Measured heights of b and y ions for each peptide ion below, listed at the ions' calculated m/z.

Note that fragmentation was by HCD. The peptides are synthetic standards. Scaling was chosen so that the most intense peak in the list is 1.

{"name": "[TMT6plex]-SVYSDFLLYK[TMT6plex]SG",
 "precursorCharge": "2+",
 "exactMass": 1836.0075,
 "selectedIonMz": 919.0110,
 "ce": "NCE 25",
 "Mz": [317.202,416.271,520.329,579.334,666.366,683.393,781.393,796.477,837.979,881.495,909.561,928.461,1041.545,1056.629,1154.630,1171.656,1258.688,1317.693,1421.751,1520.820],
 "rel_int": [0.22,0.36,0.28,0.23,0.12,0.33,0.58,0.21,1.00,0.41,0.13,0.14,0.17,0.44,0.19,0.08,0.12,0.11,0.16,0.06],
 "ann": ["b1","b2","y3","b3","b4","y4","b5","y5","b10++","b11++","y6","b6","b7","y7","b8","y8","y9","b9","y10","y11"]}

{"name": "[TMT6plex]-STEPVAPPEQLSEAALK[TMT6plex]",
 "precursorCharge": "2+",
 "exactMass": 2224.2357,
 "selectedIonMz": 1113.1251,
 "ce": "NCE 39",
 "Mz": [317.202,376.276,418.250,489.360,547.292,560.397,631.434,644.345,706.403,743.414,760.477,814.451,847.509,911.504,960.593,1088.651,1217.694,1265.657,1314.747,1378.742,1411.799,1465.774,1482.837,1678.958],
 "rel_int": [0.20,0.46,0.23,0.26,1.00,0.24,0.26,0.32,0.38,0.73,0.12,0.80,0.25,0.03,0.09,0.07,0.05,0.03,0.16,0.01,0.53,0.01,0.08,0.04],
 "ann": ["b1","y1","b2","y2","b3","y3","y4","b4","y11++","b5","y5","b6","y6","b7","y7","y8","y9","b10","y10","b11","y11","b12","y12","y14"]}

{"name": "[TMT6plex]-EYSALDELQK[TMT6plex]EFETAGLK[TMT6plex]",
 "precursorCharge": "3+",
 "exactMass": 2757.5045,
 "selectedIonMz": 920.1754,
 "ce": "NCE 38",
 "Mz": [359.213,376.276,489.360,522.276,546.381,609.308,617.418,680.345,718.466,740.942,793.429,804.972,818.453,847.509,861.514,882.975,908.456,926.035,956.509,983.549,994.577,1021.030,1037.499,1040.091,1071.554,1075.609,1107.073,1119.125,1123.620,1135.583,1150.583,1192.125,1200.657,1278.641],
 "rel_int": [0.85,1.00,0.15,0.46,0.62,0.38,0.46,0.46,0.62,0.31,0.31,0.31,0.31,0.31,0.23,0.54,0.92,0.54,0.23,0.15,0.38,0.31,0.38,0.15,0.15,0.08,0.15,0.15,0.31,0.23,0.15,0.08,0.23,0.15],
 "ann": ["b1","y1","y2","b2","y3","b3","y4","b4","y5","y9++","b5","y10++","b10++","y6","y11++","b11++","b6","y12++","b12++","y13++","y7","b13++","b7","y14++","b14++","y15++","b15++","y16++","y8","b16++","b8","b17++","y17++","b9"]}

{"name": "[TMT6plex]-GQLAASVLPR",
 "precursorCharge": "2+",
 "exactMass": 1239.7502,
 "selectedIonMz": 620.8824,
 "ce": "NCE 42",
 "Mz": [175.119,272.172,287.192,385.256,415.250,484.324,528.334,571.356,599.371,642.393,670.409,713.430,757.441,826.515,856.509,954.573,969.593],
 "rel_int": [0.58,0.85,0.42,0.18,0.76,0.08,0.60,0.17,0.64,0.18,0.60,0.24,1.00,0.15,0.28,0.07,0.10],
 "ann": ["y1","y2","b1","y3","b2","y4","b3","y5","b4","y6","b5","y7","b6","y8","b7","y9","b8"]}

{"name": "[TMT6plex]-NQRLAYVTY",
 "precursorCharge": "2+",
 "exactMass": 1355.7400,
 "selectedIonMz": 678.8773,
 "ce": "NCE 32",
 "Mz": [182.081,283.129,344.213,371.232,406.751,472.272,488.282,537.817,588.340,628.373,812.494,885.483,975.557,1013.541,1074.626],
 "rel_int": [0.29,0.51,0.10,0.09,0.29,0.05,1.00,0.93,0.70,0.05,0.17,0.06,0.56,0.12,0.37],
 "ann": ["y1","y2","b1","b4++","b5++","b2","b6++","b7++","b8++","b3","b5","y7","b6","y8","b7"]}

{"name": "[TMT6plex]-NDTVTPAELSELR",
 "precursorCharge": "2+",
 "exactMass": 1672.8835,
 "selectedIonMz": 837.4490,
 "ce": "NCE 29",
 "Mz": [175.119,288.203,344.213,417.246,459.240,504.278,560.288,617.362,659.356,760.404,914.494,928.494,1015.542,1057.536,1114.610,1170.620,1215.658,1257.652,1330.685,1386.695,1499.779],
 "rel_int": [0.32,0.66,0.21,0.04,1.00,0.05,0.28,0.34,0.36,0.60,0.37,0.07,0.23,0.22,0.12,0.08,0.42,0.04,0.08,0.16,0.07],
 "ann": ["y1","y2","b1","y3","b2","y4","b3","y5","b4","b5","y8","b7","y9","b8","y10","b9","y11","b10","y12","b11","b12"]}

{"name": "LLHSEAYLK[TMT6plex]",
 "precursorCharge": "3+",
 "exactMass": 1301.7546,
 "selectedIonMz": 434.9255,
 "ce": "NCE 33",
 "Mz": [245.184,364.234,376.276,451.266,489.360,580.309,651.346,814.409],
 "rel_int": [0.03,0.09,1.00,0.02,0.47,0.07,0.20,0.07],
 "ann": ["y2++","b3","y1","b4","y2","b5","b6","b7"]}

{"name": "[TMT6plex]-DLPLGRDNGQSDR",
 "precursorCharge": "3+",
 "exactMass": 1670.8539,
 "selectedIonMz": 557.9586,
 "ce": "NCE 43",
 "Mz": [175.119,290.146,345.197,377.178,441.274,458.281,474.218,498.787,502.729,505.237,555.334,555.809,559.271,562.258,584.320,607.797,648.349,664.339,668.418,676.301,691.865,725.440,749.378,791.328],
 "rel_int": [0.90,0.04,0.71,0.09,0.04,1.00,0.01,0.09,0.03,0.03,0.09,0.03,0.02,0.12,0.05,0.11,0.06,0.33,0.10,0.19,0.02,0.05,0.07,0.10],
 "ann": ["y1","y2","b1","y3","b6++","b2","y8++","b7++","y9++","y4","b3","b8++","y10++","y5","b9++","y11++","b10++","y12++","b4","y6","b11++","b5","b12++","y7"]}

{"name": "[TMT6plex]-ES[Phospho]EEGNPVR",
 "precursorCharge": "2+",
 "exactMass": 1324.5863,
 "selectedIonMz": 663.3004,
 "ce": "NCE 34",
 "Mz": [175.119,359.213,371.240,485.283,526.211,542.305,655.254,671.347,784.296,800.390,841.318,955.361,1151.482],
 "rel_int": [1.00,0.39,0.38,0.06,0.07,0.59,0.07,0.27,0.16,0.37,0.05,0.31,0.07],
 "ann": ["y1","b1","y3","y4","b2","y5","b3","y6","b4","y7","b5","b6","b8"]}

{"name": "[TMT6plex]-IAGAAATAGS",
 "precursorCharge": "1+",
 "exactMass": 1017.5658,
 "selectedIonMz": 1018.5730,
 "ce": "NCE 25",
 "Mz": [335.156,343.254,406.193,414.291,471.313,477.230,542.350,548.267,605.289,613.387,676.326,684.424,785.472,856.509,913.530],
 "rel_int": [0.03,0.42,0.02,0.44,0.18,0.01,0.57,0.01,0.03,0.78,0.14,1.00,0.86,0.80,0.44],
 "ann": ["y4","b1","y5","b2","b3","y6","b4","y7","y8","b5","y9","b6","b7","b8","b9"]}

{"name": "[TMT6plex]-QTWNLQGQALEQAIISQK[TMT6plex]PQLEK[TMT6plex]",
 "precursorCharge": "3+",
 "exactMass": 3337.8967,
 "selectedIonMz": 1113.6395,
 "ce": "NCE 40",
 "Mz": [358.229,376.276,459.276,505.318,618.402,645.356,708.435,759.399,764.977,843.514,872.483,1000.541,1057.563,1185.621,1200.772,1256.658,1328.830,1369.743,1415.862,1528.946],
 "rel_int": [0.36,0.52,0.27,0.18,0.15,0.25,0.07,0.73,0.08,1.00,0.38,0.34,0.15,0.20,0.14,0.20,0.07,0.11,0.20,0.09],
 "ann": ["b1","y1","b2","y2","y3","b3","y8++","b4","y9++","y5","b5","b6","b7","b8","y6","b9","y7","b10","y8","y9"]}